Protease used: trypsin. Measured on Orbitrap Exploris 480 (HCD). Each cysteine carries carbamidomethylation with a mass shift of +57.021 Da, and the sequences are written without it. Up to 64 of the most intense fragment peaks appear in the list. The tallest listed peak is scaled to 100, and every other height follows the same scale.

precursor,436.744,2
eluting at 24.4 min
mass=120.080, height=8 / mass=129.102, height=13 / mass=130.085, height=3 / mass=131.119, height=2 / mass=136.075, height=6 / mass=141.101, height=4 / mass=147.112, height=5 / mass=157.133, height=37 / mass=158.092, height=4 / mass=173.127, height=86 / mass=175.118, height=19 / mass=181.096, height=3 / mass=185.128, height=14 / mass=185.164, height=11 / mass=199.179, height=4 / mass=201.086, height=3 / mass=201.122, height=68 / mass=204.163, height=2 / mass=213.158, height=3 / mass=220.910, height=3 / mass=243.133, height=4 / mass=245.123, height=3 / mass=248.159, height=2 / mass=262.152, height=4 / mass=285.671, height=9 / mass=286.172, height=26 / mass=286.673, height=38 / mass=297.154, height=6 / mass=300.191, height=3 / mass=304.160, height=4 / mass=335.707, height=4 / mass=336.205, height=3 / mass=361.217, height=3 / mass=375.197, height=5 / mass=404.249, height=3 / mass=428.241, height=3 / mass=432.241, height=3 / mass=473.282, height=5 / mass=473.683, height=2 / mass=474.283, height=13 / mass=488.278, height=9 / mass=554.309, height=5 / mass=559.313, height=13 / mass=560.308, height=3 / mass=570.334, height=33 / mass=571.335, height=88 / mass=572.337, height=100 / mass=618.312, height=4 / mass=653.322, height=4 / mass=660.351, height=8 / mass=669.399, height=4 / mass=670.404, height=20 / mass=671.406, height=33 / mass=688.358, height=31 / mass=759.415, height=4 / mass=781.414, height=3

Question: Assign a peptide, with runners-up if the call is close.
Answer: ALEALAER (almost certain, 99%)

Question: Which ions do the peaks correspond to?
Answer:
a(2): 157.133
y(6): 688.358
a(3): 286.172
y(1): 175.118
b(2): 185.128
y(5): 559.313
y(4): 488.278
y(3): 375.197
y(1)-NH3: 158.092
y(2): 304.160

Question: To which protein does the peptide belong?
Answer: E3 ubiquitin-protein ligase UBR5 (ubr-5, G5EDT9), residues 1853 to 1860.

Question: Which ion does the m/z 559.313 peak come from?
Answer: Ion y(5) is the peak at m/z 559.313: the last 5 residues (ALAER), charge 1+.

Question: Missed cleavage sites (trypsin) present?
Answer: No.